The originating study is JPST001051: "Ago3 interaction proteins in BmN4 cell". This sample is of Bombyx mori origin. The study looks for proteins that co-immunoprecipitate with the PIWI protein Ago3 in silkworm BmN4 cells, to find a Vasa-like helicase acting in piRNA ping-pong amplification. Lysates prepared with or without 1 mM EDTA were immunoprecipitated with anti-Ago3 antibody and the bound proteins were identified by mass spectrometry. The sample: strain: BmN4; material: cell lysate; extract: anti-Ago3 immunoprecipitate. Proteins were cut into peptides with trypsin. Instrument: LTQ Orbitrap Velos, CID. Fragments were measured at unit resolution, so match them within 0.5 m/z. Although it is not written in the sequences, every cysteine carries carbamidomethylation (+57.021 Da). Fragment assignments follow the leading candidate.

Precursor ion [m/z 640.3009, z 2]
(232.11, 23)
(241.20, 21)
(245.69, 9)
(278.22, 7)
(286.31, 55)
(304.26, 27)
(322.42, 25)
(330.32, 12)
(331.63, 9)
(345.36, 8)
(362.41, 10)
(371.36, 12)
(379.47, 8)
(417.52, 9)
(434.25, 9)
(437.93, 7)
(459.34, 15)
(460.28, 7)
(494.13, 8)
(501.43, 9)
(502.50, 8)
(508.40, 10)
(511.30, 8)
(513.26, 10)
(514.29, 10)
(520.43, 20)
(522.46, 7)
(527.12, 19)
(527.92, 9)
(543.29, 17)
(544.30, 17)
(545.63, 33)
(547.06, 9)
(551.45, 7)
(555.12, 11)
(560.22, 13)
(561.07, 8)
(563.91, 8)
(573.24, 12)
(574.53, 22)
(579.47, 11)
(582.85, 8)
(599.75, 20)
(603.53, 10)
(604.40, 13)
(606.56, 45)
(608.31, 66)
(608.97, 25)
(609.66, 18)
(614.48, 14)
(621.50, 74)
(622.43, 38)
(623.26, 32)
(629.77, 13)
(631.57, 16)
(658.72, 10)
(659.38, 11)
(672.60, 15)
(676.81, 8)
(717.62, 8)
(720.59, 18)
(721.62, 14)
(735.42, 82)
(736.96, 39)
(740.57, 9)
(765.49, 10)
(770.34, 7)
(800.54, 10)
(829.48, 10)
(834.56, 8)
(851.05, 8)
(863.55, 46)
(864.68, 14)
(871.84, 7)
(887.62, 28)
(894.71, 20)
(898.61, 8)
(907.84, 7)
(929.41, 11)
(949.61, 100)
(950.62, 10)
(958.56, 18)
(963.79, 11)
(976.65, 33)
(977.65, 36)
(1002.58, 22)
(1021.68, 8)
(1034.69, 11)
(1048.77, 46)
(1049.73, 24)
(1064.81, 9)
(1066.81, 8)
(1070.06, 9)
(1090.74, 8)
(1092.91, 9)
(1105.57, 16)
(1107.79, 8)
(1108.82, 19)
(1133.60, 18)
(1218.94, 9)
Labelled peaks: 286.31 -> b3-H2O, 304.26 -> b3, 322.42 -> y2, 417.52 -> b4, 459.34 -> y3, 545.63 -> b5 or y8-H2O++, 606.56 -> y4, 631.57 -> prec-H2O++, 735.42 -> y5, 863.55 -> y6, 864.68 -> y6 isotope, 958.56 -> b8, 976.65 -> y7, 1105.57 -> b9, 1107.79 -> y8
Peptide call: ATMLQEM(+15.99)HFR
Chance of being right: 99%
Mods: oxidation on M7
Chemical formula: C54H86N16O16S2
Calculated mass: 1278.5849 Da
Precursor mass error: +1.8 ppm
Intensity explained: 25%
Backbone bonds with an ion: 8 of 9
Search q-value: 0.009
Precursor neutral mass: 1278.587 Da